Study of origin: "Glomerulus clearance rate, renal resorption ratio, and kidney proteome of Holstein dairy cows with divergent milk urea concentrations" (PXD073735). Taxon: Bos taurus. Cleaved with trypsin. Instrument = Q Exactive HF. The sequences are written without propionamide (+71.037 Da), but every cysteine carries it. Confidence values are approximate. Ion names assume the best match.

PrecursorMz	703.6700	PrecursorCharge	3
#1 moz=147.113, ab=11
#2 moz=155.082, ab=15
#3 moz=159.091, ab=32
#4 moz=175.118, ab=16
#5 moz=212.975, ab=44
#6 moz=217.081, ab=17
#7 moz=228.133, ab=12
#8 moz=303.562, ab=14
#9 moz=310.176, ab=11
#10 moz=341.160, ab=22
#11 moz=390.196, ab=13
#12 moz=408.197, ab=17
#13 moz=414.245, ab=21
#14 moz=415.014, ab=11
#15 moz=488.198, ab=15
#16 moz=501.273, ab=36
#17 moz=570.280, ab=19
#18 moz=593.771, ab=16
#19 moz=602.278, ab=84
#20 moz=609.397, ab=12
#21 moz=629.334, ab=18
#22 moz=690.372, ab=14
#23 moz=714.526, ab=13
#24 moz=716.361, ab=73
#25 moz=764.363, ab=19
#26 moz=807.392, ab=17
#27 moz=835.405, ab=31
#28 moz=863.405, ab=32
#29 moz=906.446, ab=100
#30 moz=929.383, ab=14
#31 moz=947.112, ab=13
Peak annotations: internal PG = 155.082 | imm(W) = 159.091 | y1+ = 175.118 | b3+ = 228.133 | internal PGW = 341.160 | internal AAHQ = 408.197 | y4+ = 414.245 | y5+ = 501.273 | y11-CH4SO++ = 570.280 | y11-NH3++ = 593.771 | y11++ = 602.278 | y6+ = 629.334 | y7+ = 716.361 | b8+ = 764.363 | b9+ = 835.405 | y8+ = 863.405 | b10+ = 906.446
First choice: GAVEAAHQAAPGWM[+15.9949]SQSPAAR (confident, 99%)
Chemical formula: C89H137N29O29S
Monoisotopic mass: 2107.9858 Da
Mass error: +1.1 ppm
Intensity explained: 72%
Source protein: Aldehyde dehydrogenase family 16 member A1 (ALDH16A1, A6QR56)
Species: Bos taurus
Precursor neutral mass: 2107.988 Da